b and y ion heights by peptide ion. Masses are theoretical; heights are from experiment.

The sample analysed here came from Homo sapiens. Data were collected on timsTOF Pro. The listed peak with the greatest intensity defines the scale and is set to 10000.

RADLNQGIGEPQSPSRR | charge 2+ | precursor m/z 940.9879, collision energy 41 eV
343.172 (9287) (b_3)
515.305 (5000) (y_4)
602.337 (10000) (y_5)
730.395 (10000) (y_6)
827.448 (2856) (y_7)
1151.580 (2380) (b_11)

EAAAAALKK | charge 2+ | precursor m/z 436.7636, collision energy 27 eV
272.124 (2590) (b_3)
275.208 (2695) (y_2)
388.292 (2383) (y_3)
414.198 (570) (b_5)
459.329 (6372) (y_4)
530.366 (9946) (y_5)
601.403 (5596) (y_6)
672.440 (10000) (y_7)
743.477 (3264) (y_8)

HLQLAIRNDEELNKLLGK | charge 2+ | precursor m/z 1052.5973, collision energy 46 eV
317.218 (6025) (y_3)
379.209 (6440) (b_3)
430.302 (8628) (y_4)
558.397 (7261) (y_5)
672.440 (7534) (y_6)
785.524 (3835) (y_7)
1043.609 (10000) (y_9)
1061.585 (3013) (b_9)
1432.754 (5342) (b_12)

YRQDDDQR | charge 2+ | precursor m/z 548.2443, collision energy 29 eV
303.178 (10000) (y_2)
320.172 (6577) (b_2)
418.204 (4055) (y_3)
448.230 (5405) (b_3)
533.231 (3875) (y_4)
563.257 (2162) (b_4)
648.258 (5767) (y_5)
678.284 (3784) (b_5)
776.317 (5317) (y_6)
793.311 (10000) (b_6)
921.370 (2252) (b_7)

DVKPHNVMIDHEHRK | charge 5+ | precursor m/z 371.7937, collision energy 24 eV
215.103 (5649) (b_2)
303.214 (4480) (y_2)
346.180 (6431) (b_6++)
353.691 (4155) (y_5++)
395.714 (1428) (b_7++)
411.204 (714) (y_6++)
440.273 (10000) (y_3)
461.234 (3118) (b_8++)
467.746 (4546) (y_7++)
533.267 (6104) (y_8++)
569.315 (3896) (y_4)
577.309 (2727) (b_5)
639.822 (2402) (y_10++)
691.352 (2142) (b_6)
706.374 (714) (y_5)
821.401 (1428) (y_6)
934.485 (3376) (y_7)